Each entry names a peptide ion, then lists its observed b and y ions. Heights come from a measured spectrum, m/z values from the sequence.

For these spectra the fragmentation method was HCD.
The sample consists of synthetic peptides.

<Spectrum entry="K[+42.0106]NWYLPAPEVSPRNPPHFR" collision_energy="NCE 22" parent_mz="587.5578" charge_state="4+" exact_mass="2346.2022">
<masses>285.156 317.653 374.195 422.721 458.240 471.235 478.253 510.778 534.283 554.294 571.978 603.828 634.298 668.349 688.359 716.876 747.382 752.394 800.921 857.463 915.472</masses>
<heights>60 10 50 180 70 50 699 10 559 30 70 70 200 40 10 999 300 100 699 50 100</heights>
<annotation>"b2" "b4^2+" "b5^2+" "b6^2+" "b7^2+" "b3" "y12^3+" "y8^2+" "y14^3+" "y9^2+" "y15^3+" "y10^2+" "b4" "y11^2+" "y17^3+" "y12^2+" "b5" "y13^2+" "y14^2+" "y15^2+" "b7"</annotation>
</Spectrum>

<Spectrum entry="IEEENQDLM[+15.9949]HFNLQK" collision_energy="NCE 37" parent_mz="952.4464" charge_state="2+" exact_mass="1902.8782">
<masses>147.113 243.134 275.171 372.177 388.255 501.219 502.298 615.262 649.367 743.321 786.426 858.348 933.461 971.432 1046.545 1161.572 1402.594 1403.674 1516.637</masses>
<heights>220 999 220 290 180 90 350 60 400 70 410 80 90 30 60 80 30 40 30</heights>
<annotation>"y1" "b2" "y2" "b3" "y3" "b4" "y4" "b5" "y5" "b6" "y6" "b7" "y7" "b8" "y8" "y9" "b11" "y11" "b12"</annotation>
</Spectrum>

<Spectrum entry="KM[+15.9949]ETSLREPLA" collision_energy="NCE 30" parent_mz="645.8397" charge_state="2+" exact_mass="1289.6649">
<masses>203.139 276.138 300.192 405.180 429.234 431.726 496.247 506.228 544.774 581.792 585.336 593.260 601.316 698.420 706.344 785.452 862.445 886.499 991.488 1015.542 1162.577</masses>
<heights>45 157 247 56 22 34 90 34 146 56 168 22 438 123 34 326 34 438 101 999 483</heights>
<annotation>"y2" "b2" "y3" "b3" "y4" "b7^2+" "b8^2+" "b4" "b9^2+" "y10^2+" "y5" "b5" "b10^2+" "y6" "b6" "y7" "b7" "y8" "b8" "y9" "y10"</annotation>
</Spectrum>

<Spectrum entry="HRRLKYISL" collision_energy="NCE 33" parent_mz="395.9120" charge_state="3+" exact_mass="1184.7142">
<masses>110.071 132.102 219.134 225.638 282.180 294.167 346.227 427.759 450.268 484.301 527.817 563.352 691.447 854.511</masses>
<heights>144 999 546 72 72 51 453 762 51 422 381 103 31 62</heights>
<annotation>"immonium H" "y1" "y2" "b3^2+" "b4^2+" "b2" "b5^2+" "b6^2+" "b3" "b7^2+" "b8^2+" "b4" "b5" "b6"</annotation>
</Spectrum>

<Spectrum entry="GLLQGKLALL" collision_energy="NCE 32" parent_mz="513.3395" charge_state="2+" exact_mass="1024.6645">
<masses>132.102 171.113 245.186 284.197 371.745 391.250 412.255 428.287 429.307 557.402 597.372 614.424 710.456 742.482 781.493 855.566 894.577</masses>
<heights>529 400 320 360 100 50 70 290 40 90 90 999 230 539 759 290 330</heights>
<annotation>"y1" "b2" "y2" "b3" "y7^2+" "b8^2+" "b4" "y8^2+" "y4" "y5" "b6" "y6" "b7" "y7" "b8" "y8" "b9"</annotation>
</Spectrum>

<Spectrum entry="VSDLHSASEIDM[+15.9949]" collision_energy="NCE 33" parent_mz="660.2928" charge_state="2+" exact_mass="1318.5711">
<masses>166.053 187.108 281.080 302.135 394.164 415.219 463.714 552.278 577.770 639.310 710.347 797.379 905.367 926.421 1039.505 1154.532 1220.510</masses>
<heights>709 30 999 60 90 10 10 230 10 160 160 100 10 390 150 170 20</heights>
<annotation>"y1" "b2" "y2" "b3" "y3" "b4" "b9^2+" "b5" "b11^2+" "b6" "b7" "b8" "y8" "b9" "b10" "b11" "y11"</annotation>
</Spectrum>

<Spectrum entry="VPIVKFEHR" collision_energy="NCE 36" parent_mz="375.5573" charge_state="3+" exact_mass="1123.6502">
<masses>156.593 175.119 197.128 310.213 312.178 358.696 408.230 441.220 464.772 588.289 716.384 815.452 928.536</masses>
<heights>30 659 50 50 689 250 140 260 30 999 749 470 80</heights>
<annotation>"y2^2+" "y1" "b2" "b3" "y2" "y5^2+" "y6^2+" "y3" "y7^2+" "y4" "y5" "y6" "y7"</annotation>
</Spectrum>

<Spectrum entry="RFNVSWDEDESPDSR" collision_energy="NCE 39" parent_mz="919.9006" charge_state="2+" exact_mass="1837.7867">
<masses>175.119 262.151 304.177 418.220 474.231 517.288 561.263 604.320 690.305 790.399 805.332 905.426 934.375 1034.469 1149.496 1278.539 1322.513 1365.571 1577.650</masses>
<heights>140 999 30 20 40 30 110 30 150 40 40 260 90 50 180 50 40 20 60</heights>
<annotation>"y1" "y2" "b2" "b3" "y4" "b4" "y5" "b5" "y6" "b6" "y7" "b7" "y8" "b8" "b9" "b10" "y11" "b11" "b13"</annotation>
</Spectrum>

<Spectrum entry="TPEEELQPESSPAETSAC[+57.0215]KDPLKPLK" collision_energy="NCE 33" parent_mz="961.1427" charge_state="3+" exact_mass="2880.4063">
<masses>147.113 199.108 260.197 328.150 357.250 457.193 485.345 586.235 695.481 699.320 810.508 827.378 827.945 871.461 938.603 979.499 1028.025 1098.634 1169.671 1256.703 1357.751 1654.883</masses>
<heights>190 290 110 200 999 250 150 360 589 270 60 260 70 30 30 130 220 50 60 40 50 90</heights>
<annotation>"y1" "b2" "y2" "b3" "y3" "b4" "y4" "b5" "y6" "b6" "y7" "b7" "y15^2+" "y16^2+" "y8" "y18^2+" "y19^2+" "y9" "y10" "y11" "y12" "y15"</annotation>
</Spectrum>

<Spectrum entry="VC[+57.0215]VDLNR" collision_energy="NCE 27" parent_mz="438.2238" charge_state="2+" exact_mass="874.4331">
<masses>175.119 260.106 289.162 359.175 388.690 402.246 517.273 616.341 776.372</masses>
<heights>30 360 40 10 200 190 450 999 460</heights>
<annotation>"y1" "b2" "y2" "b3" "y6^2+" "y3" "y4" "y5" "y6"</annotation>
</Spectrum>

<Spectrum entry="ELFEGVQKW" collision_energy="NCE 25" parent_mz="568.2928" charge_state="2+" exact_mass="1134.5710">
<masses>205.097 243.134 333.192 373.695 390.202 447.229 461.251 503.771 519.245 560.319 576.266 617.341 675.335 746.383 803.393 893.452 931.488 1006.536</masses>
<heights>310 509 509 20 100 380 290 50 60 110 30 999 80 589 60 799 50 30</heights>
<annotation>"y1" "b2" "y2" "y6^2+" "b3" "y7^2+" "y3" "y8^2+" "b4" "y4" "b5" "y5" "b6" "y6" "b7" "y7" "b8" "y8"</annotation>
</Spectrum>

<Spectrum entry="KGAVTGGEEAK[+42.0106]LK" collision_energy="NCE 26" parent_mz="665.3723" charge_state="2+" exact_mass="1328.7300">
<masses>147.113 186.124 257.161 260.197 356.229 430.302 457.277 501.340 514.298 535.777 571.320 592.320 601.325 630.382 700.362 816.446 829.405 873.468 900.442 974.515 1070.548 1073.584 1144.621 1183.632 1201.642</masses>
<heights>240 30 100 280 529 50 230 160 40 220 30 120 150 100 60 190 170 549 140 999 440 200 130 430 689</heights>
<annotation>"y1" "b2" "b3" "y2" "b4" "y3" "b5" "y4" "b6" "b11^2+" "b7" "b12^2+" "y12^2+" "y5" "b8" "y7" "b9" "y8" "b10" "y9" "b11" "y10" "y11" "b12" "y12"</annotation>
</Spectrum>

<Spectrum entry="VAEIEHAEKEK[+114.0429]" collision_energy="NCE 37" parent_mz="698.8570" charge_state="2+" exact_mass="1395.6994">
<masses>171.113 261.156 300.155 390.198 413.239 428.220 492.741 518.293 549.283 613.804 647.336 649.323 679.341 718.373 750.378 855.432 879.421 984.474 1097.559 1226.601</masses>
<heights>959 539 999 100 90 330 120 440 170 100 290 200 230 599 190 679 90 390 180 110</heights>
<annotation>"b2" "y1" "b3" "y2" "b4" "y6^2+" "y7^2+" "y3" "y8^2+" "y9^2+" "y4" "y10^2+" "b6" "y5" "b7" "y6" "b8" "y7" "y8" "y9"</annotation>
</Spectrum>